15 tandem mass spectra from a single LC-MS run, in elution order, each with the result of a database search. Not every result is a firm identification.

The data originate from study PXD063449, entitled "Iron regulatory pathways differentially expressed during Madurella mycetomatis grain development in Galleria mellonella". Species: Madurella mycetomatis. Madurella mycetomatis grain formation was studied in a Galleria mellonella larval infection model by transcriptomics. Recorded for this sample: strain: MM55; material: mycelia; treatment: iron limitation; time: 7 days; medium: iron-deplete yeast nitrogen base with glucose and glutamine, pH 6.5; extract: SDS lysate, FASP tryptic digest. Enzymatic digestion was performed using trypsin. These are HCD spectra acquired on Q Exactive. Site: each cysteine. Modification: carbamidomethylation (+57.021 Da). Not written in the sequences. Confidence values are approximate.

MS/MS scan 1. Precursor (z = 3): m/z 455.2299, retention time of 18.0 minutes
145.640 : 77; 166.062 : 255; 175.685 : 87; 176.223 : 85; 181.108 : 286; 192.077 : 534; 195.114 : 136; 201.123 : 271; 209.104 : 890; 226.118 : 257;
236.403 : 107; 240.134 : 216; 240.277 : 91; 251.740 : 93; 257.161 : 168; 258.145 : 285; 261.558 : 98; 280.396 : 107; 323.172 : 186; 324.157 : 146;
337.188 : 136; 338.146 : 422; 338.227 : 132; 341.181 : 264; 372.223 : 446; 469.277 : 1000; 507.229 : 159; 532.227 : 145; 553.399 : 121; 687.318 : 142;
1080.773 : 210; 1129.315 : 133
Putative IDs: {"AHEVGTYHPPQK": "90%"}
Fragment matches:
469.277: y4
209.104: b2
372.223: y3
338.146: b3
181.108: a2
258.145: y2-NH3
226.118: internal PQ
323.172: internal PPQ
257.161: y2-H2O
195.114: internal PP

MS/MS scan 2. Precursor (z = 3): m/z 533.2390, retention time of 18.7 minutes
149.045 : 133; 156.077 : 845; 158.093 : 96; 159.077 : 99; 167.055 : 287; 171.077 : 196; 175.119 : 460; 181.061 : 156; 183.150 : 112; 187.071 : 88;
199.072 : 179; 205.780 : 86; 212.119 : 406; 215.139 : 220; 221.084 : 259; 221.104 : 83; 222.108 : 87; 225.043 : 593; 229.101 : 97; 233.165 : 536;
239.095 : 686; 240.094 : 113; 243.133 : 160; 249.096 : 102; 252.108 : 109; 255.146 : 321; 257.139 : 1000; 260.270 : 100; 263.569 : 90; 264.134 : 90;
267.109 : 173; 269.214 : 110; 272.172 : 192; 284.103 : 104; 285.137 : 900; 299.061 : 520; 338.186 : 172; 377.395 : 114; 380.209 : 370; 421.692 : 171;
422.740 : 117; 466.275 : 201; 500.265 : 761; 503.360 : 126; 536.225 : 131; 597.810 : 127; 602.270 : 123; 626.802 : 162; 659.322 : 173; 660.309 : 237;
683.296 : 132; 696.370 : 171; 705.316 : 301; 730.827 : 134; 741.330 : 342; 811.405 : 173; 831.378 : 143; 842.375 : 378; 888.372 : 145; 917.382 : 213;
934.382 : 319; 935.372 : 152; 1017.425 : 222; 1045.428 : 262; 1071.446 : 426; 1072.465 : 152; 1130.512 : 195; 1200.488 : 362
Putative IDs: {"HFIEGGDTGNREEH": "99%"}
Fragment matches:
257.139: a2
285.137: b2
156.077: y1
1071.446: y10
842.375: y7
380.209: b3-H2O
1200.488: y11
741.330: y6
267.109: y2-H2O
421.692: y7++
730.827: y13++
536.225: y10++
264.134: b4++

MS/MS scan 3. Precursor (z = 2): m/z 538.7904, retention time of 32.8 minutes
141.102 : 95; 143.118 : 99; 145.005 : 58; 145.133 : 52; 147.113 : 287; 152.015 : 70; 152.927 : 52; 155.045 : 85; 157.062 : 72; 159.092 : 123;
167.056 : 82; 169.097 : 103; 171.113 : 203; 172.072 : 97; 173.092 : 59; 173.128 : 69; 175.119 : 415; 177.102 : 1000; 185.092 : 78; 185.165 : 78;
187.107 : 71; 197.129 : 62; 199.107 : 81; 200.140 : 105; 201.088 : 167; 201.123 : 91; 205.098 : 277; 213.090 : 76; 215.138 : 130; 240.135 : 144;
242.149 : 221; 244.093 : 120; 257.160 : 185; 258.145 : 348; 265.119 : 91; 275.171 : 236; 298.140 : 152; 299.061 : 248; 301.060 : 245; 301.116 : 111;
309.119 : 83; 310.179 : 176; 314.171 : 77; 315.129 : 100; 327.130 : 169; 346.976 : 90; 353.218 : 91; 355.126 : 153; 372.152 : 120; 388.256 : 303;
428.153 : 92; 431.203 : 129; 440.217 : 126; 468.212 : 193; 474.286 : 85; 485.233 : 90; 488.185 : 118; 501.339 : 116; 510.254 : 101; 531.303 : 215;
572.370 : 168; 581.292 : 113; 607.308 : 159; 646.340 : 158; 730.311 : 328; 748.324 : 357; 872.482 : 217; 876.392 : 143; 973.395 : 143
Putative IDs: {"GFGNEALLQK": "99%"}
Fragment matches:
177.102: a2
258.145: y2-NH3
388.256: y3
147.113: y1
205.098: b2
275.171: y2
872.482: y8
257.160: y2-H2O
572.370: y5
372.152: internal GNEA
501.339: y4
301.116: internal GNE
315.129: internal NEA
314.171: internal EAL

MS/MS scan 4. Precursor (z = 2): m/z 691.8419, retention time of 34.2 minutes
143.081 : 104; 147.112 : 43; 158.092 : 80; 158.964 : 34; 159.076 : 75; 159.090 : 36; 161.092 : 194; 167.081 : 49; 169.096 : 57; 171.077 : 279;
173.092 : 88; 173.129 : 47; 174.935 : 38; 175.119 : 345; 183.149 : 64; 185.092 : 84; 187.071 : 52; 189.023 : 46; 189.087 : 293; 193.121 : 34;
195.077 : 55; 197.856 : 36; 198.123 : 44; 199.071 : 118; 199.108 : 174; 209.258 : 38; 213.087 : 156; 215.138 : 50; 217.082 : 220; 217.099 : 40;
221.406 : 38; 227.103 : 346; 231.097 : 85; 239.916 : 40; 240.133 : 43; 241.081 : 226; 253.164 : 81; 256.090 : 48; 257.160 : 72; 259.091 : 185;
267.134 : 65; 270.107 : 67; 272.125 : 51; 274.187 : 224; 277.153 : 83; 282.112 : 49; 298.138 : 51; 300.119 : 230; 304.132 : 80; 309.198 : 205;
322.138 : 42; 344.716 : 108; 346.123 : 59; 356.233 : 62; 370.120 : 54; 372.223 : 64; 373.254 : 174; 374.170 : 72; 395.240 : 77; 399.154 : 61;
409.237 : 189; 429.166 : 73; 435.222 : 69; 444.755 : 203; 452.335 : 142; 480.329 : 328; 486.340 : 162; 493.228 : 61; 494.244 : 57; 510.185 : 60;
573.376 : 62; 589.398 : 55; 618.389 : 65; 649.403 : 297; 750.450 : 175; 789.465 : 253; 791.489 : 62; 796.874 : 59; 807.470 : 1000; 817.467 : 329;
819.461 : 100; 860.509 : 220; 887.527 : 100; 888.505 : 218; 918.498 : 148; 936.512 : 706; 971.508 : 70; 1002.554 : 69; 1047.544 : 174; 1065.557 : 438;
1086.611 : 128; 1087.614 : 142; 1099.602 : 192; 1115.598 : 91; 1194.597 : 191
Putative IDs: {"TSEEEGTYLVVR": "99%"}
Fragment matches:
807.470: y7
936.512: y8
1065.557: y9
175.119: y1
649.403: y5
189.087: b2
171.077: b2-H2O
789.465: y7-H2O
300.119: b3-H2O
241.081: internal EE-H2O
274.187: y2
217.082: internal SE
161.092: a2
1194.597: y10
259.091: internal EE
750.450: y6
1047.544: y9-H2O
373.254: y3
486.340: y4
918.498: y8-H2O
199.071: internal SE-H2O
231.097: internal EE-CO
277.153: internal YL
158.092: y1-NH3
159.076: internal GT
429.166: b4-H2O
257.160: y2-NH3
435.222: internal GTYL
356.233: y3-NH3
346.123: internal SEE
187.071: internal EG
322.138: internal GTY

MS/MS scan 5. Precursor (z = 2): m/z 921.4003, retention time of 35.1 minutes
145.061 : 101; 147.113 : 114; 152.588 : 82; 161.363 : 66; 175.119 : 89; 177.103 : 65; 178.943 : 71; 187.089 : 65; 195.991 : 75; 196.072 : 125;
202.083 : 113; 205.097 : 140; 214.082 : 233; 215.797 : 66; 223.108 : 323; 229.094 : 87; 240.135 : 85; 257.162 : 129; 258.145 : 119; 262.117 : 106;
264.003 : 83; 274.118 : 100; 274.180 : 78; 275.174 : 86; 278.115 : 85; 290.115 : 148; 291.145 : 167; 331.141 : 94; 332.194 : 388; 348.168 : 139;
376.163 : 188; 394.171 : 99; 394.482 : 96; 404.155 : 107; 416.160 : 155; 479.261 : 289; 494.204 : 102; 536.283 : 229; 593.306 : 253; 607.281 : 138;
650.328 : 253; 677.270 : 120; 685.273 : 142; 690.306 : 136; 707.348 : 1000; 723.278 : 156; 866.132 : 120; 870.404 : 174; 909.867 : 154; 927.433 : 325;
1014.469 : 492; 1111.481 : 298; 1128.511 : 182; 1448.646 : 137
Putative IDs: {"GSSYGGGFNSGYGGGGFGQK as its M+1 isotope": "99%"}
Fragment matches:
707.348: y8
1014.469: y11
332.194: y3
927.433: y10
1111.481: y12-NH3
479.261: y4
593.306: y6
650.328: y7
214.082: b3-H2O
536.283: y5
376.163: internal GGFN
1128.511: y12
870.404: y9
205.097: internal GF
257.162: y2-H2O
258.145: y2-NH3
147.113: y1
202.083: internal NS
262.117: internal FN
145.061: b2
229.094: internal GGGG
275.174: y2
278.115: internal YGG
177.103: internal GF-CO

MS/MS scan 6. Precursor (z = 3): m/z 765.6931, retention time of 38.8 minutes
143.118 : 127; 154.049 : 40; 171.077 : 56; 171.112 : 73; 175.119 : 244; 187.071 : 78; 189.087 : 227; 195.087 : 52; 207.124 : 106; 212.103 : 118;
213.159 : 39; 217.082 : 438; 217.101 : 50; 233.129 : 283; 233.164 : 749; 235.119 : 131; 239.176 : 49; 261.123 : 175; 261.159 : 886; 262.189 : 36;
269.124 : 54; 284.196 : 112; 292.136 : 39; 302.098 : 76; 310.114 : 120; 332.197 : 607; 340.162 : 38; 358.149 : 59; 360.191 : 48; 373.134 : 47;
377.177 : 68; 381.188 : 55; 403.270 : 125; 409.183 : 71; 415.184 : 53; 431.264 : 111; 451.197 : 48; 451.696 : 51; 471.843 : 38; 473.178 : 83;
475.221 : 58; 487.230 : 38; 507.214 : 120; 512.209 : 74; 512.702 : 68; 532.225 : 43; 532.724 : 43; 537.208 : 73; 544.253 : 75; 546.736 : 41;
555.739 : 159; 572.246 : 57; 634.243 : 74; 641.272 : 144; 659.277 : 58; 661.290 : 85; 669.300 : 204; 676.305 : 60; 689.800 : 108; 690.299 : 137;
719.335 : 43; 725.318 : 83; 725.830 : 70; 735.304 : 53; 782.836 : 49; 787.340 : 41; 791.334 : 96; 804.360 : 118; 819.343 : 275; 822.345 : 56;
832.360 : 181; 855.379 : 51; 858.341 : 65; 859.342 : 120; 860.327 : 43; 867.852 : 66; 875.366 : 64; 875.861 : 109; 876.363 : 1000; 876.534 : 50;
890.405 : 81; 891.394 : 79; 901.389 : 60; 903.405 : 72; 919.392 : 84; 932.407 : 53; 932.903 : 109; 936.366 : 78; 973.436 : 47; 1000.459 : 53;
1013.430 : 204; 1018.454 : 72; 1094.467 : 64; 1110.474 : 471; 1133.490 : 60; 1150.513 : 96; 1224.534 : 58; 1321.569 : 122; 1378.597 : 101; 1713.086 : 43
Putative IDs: {"FLAVIGEDAGPNPHGPNACSDR as its M+1 isotope": "99%"}
Fragment matches:
876.363: y8
261.159: b2
233.164: a2
332.197: b3
1110.474: y10
819.343: y7
175.119: y1
1013.430: y9
555.739: y10++
690.299: y13++ iso1
235.119: internal PH
143.118: internal AV-CO
403.270: a4
1321.569: y12
507.214: y9++
859.342: y8-NH3
212.103: internal PN
284.196: internal LAV
431.264: b4
875.861: y17++
932.903: y18++ iso1
689.800: y13++
207.124: internal PH-CO
1378.597: y13
661.290: y12++
725.318: y14++
187.071: internal GE
302.098: internal GED
537.208: y4
171.112: internal AV
377.177: y3
269.124: internal GPN
415.184: internal IGED
932.407: y18++
195.087: internal HG
782.836: y15++
373.134: internal GEDA
973.436: y19-NH3++
546.736: y10-H2O++
213.159: internal VI
340.162: internal AGPN

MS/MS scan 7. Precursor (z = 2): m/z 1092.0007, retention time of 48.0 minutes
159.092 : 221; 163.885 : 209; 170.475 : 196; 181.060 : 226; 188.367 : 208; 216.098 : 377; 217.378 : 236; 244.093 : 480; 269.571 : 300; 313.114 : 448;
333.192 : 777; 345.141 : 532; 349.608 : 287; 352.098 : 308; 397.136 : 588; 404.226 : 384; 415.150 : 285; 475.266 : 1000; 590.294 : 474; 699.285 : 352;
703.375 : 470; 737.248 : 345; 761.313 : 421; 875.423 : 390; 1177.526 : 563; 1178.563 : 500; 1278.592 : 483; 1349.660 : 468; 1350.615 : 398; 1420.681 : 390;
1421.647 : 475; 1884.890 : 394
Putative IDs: {"SETNESLAATGASSGDLDAAWK as its M+2 isotope": "80%", "SETN(deam)ESLAATGASSGDLDAAWK as its M+1 isotope": "10%"}
Fragment matches (first sequence):
475.266: y4
333.192: y2
1177.526: y12
345.141: internal ETN
1278.592: y13
244.093: internal NE
590.294: y5
703.375: y6
875.423: y8
1420.681: y15
404.226: y3
216.098: internal TN
415.150: b4-NH3
159.092: W immonium

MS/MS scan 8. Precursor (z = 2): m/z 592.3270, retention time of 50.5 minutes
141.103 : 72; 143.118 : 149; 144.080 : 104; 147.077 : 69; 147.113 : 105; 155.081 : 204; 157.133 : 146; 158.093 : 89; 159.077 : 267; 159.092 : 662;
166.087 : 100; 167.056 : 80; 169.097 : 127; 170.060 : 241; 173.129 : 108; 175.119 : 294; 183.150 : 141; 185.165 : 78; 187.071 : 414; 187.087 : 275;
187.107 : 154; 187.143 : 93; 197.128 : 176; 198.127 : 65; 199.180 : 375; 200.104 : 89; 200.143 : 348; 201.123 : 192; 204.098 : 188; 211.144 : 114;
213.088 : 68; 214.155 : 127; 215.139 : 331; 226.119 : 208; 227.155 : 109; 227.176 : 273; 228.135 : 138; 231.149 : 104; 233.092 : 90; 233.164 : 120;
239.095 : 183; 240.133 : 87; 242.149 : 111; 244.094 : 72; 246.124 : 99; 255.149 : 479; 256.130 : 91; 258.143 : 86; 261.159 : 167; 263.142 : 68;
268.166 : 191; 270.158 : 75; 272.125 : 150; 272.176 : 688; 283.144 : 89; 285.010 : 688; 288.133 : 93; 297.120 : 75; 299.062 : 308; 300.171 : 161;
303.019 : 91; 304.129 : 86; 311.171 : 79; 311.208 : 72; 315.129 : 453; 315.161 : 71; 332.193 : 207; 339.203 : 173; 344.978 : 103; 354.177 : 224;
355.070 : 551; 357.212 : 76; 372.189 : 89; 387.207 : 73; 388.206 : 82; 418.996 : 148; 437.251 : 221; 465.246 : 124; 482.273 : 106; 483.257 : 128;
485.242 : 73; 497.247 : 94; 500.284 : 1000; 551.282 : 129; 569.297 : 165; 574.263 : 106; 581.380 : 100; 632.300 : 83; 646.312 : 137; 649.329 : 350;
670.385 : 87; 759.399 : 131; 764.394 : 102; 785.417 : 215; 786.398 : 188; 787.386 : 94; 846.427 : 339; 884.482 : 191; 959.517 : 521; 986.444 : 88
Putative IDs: {"WLVDGLPAGQK": "90%"}
Fragment matches:
500.284: y5
272.176: a2
159.092: W immonium
785.417: y8
332.193: y3
884.482: y9
300.171: b2
483.257: y5-NH3
147.113: y1
670.385: y7
258.143: y2-NH3

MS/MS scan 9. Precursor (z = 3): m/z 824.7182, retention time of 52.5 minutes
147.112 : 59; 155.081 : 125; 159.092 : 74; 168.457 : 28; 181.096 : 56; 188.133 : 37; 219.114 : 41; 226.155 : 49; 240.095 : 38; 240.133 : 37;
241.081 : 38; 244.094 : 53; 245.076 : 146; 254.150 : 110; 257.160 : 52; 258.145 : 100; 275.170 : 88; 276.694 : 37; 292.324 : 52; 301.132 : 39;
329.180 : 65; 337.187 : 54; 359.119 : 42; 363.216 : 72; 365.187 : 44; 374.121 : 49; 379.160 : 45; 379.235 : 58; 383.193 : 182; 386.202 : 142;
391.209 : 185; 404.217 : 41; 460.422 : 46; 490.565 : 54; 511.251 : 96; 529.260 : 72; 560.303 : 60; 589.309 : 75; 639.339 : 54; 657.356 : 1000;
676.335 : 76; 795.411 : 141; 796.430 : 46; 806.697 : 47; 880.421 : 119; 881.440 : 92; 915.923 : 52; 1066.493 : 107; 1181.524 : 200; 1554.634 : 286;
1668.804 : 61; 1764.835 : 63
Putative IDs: {"RAYPTSFGGEDEEDFIPGVEQK as its M+1 isotope": "99%"}
Fragment matches:
657.356: y6
1554.634: b14
1181.524: b11
391.209: b3
383.193: internal PGVE
245.076: internal ED
386.202: y3-H2O
155.081: internal PG
880.421: b8
254.150: internal PGV
1066.493: b10
258.145: y2-NH3
511.251: internal PGVEQ
275.170: y2
676.335: b6
589.309: b5
363.216: a3
329.180: y6++
560.303: y5
147.112: y1
639.339: y6-H2O
244.094: internal GGE
257.160: y2-H2O
374.121: internal EDE
359.119: internal GGED
404.217: y3

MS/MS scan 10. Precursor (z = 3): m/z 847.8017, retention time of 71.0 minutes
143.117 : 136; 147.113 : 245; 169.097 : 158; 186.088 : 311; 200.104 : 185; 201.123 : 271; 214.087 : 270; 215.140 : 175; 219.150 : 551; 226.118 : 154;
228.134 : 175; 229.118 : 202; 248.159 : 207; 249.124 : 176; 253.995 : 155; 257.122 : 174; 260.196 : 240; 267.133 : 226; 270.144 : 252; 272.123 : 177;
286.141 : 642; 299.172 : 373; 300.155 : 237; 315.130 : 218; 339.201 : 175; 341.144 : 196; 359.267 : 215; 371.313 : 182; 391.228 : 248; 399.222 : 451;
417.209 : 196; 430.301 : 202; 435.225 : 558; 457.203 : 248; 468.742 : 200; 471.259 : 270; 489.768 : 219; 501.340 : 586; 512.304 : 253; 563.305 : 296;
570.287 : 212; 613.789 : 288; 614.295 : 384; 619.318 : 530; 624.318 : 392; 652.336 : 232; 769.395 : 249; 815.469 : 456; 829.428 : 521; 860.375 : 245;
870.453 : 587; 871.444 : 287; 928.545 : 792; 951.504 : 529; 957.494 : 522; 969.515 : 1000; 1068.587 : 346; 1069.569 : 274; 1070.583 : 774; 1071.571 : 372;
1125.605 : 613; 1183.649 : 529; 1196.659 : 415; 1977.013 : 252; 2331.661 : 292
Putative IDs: {"FVALSHNTVVGAAGSSILNAEAAVLK as its M+2 isotope": "99%"}
Fragment matches:
969.515: b9
928.545: y9
1125.605: b11
870.453: b8
501.340: y5
219.150: a2
951.504: b9-H2O
815.469: y8
399.222: y8-H2O++
1196.659: b12
299.172: internal LNA
1068.587: b10
563.305: b11++
512.304: y10-H2O++
769.395: b7
147.113: y1
260.196: y2
315.130: internal NAE
359.267: y3
430.301: y4
200.104: internal GAA
272.123: internal AEA
228.134: internal VGA

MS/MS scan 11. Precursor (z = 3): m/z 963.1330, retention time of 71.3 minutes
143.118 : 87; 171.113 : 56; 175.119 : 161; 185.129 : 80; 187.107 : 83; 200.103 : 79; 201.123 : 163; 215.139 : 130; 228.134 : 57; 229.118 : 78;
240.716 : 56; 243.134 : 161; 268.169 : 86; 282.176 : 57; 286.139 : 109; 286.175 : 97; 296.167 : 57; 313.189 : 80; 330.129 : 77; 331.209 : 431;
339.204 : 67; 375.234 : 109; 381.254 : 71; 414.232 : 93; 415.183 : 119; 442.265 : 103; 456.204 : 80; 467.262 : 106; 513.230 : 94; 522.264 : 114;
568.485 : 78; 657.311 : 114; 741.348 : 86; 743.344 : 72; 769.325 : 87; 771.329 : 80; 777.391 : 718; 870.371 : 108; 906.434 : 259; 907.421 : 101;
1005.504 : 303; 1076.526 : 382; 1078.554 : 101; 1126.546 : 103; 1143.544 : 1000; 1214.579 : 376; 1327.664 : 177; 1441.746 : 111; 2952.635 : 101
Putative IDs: {"IEVGEEPSAAEGLDVDSIAVEPAYDGVR": "90%"}
Fragment matches:
777.391: y7
331.209: y3
1005.504: y9
906.434: y8
175.119: y1
243.134: b2
215.139: a2
415.183: internal EVGE
657.311: b6
286.139: internal EVG
513.230: internal PSAAEG
330.129: internal DVD

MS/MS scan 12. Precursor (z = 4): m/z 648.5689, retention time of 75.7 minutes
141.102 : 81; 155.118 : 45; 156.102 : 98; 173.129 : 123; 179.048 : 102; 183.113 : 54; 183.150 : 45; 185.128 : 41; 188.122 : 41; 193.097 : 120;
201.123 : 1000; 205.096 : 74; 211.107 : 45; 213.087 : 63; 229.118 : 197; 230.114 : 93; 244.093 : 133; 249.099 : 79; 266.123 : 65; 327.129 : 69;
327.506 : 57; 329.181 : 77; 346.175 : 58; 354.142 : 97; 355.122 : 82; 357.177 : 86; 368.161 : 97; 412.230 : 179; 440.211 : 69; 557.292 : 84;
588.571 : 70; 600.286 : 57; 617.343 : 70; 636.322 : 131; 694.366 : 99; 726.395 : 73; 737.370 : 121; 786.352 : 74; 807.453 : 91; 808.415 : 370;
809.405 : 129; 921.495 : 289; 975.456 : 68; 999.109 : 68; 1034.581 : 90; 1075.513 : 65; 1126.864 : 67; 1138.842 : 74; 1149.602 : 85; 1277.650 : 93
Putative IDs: {"DIFGYFDQTVQGADILATSHHQK": "90%"}
Fragment matches:
201.123: a2
808.415: y7
921.495: y8
229.118: b2
412.230: y3
244.093: internal DQ
636.322: y5
737.370: y6
694.366: y13-H2O++
368.161: internal FGY
230.114: internal QT
1277.650: y12
1034.581: y9
357.177: internal GADI
1149.602: y10
329.181: internal QTV
205.096: internal FG
266.123: internal HQ
211.107: b2-H2O
185.128: internal LA

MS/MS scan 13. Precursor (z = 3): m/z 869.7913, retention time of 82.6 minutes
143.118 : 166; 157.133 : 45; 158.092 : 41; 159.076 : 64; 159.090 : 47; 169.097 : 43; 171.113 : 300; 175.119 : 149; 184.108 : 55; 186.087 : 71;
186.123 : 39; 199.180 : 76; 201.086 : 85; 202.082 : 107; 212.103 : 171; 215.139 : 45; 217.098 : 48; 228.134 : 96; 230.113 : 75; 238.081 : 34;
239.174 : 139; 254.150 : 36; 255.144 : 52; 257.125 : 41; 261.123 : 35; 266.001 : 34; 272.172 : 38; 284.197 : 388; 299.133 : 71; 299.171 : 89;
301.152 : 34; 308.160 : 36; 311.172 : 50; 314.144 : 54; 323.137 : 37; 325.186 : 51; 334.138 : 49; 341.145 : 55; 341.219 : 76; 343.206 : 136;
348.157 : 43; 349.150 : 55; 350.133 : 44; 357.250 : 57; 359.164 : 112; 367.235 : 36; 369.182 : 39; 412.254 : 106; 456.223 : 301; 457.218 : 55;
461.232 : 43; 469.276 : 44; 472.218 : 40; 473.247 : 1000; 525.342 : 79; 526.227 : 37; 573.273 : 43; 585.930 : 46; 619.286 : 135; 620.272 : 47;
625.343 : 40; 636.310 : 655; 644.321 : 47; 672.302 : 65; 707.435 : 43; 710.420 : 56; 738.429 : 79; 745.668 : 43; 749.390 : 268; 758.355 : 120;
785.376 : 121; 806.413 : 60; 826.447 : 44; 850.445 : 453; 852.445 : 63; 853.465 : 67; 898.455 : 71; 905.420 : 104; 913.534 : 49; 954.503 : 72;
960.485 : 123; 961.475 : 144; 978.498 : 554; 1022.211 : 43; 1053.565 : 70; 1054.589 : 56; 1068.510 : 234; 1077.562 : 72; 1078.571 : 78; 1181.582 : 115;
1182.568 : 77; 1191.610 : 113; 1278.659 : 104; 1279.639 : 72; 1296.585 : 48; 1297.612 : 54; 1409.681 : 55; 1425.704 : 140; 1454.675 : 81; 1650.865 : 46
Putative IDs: {"VAIIGAGQSAAEIFSNVQTLYPNSR as its M+1 isotope": "99%"}
Fragment matches:
473.247: y4
636.310: y5
978.498: y8
850.445: y7
284.197: b3
456.223: y4-NH3
171.113: b2
749.390: y6
1068.510: y20-NH3++
212.103: internal PN
143.118: a2
175.119: y1
961.475: y8-NH3
1425.704: y12
619.286: y5-NH3
960.485: y8-H2O
1191.610: y10
359.164: y3-NH3
202.082: internal SN
1278.659: y11
228.134: internal VQ
299.171: internal IGAG
201.086: internal AE
525.342: b6
1078.571: y9 iso1
230.113: internal QT
1077.562: y9
186.087: internal GQ
299.133: internal PNS
159.076: internal SA
710.420: b8
349.150: internal FSN
184.108: internal PN-CO
314.144: internal GAGQ
215.139: internal TL
257.125: internal AGQ
158.092: y1-NH3
261.123: internal YP
301.152: internal SNV

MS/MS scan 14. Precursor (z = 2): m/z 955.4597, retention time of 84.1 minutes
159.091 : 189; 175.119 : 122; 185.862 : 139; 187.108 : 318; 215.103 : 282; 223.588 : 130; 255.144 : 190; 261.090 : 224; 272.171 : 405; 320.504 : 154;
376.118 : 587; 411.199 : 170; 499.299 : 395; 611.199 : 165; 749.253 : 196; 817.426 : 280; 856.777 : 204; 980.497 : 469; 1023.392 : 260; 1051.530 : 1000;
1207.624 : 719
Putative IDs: {"DVMEDLGVAYGFNNLPR": "99%"}
Fragment matches:
1051.530: y9
1207.624: y11
376.118: internal MED
980.497: y8
272.171: y2
499.299: y4
187.108: a2
215.103: b2
817.426: y7
261.090: internal ME
255.144: y2-NH3
175.119: y1

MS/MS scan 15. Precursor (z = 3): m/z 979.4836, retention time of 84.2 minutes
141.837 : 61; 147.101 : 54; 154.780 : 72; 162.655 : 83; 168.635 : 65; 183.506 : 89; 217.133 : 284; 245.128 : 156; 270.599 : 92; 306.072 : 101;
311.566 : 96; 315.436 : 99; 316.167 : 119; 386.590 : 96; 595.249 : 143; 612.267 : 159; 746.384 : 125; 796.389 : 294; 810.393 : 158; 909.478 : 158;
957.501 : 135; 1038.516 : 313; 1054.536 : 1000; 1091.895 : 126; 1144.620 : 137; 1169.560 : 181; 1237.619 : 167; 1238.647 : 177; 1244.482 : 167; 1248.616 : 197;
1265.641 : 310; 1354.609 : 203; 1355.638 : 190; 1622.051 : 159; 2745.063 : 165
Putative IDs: {"QDRPDLALELNPFAGQDPFSTYVQGR as its M+2 isotope": "80%", "QDRPDLALELNPFAGQ(deam)DPFSTYVQGR as its M+1 isotope": "10%"}
Fragment matches (first sequence):
1054.536: y9
1038.516: b9
1265.641: b11
796.389: b7
217.133: internal PF-CO
1248.616: b11-NH3
1169.560: y10
612.267: b5
909.478: b8
245.128: internal PF
595.249: b5-NH3
746.384: b13-H2O++
316.167: internal PFA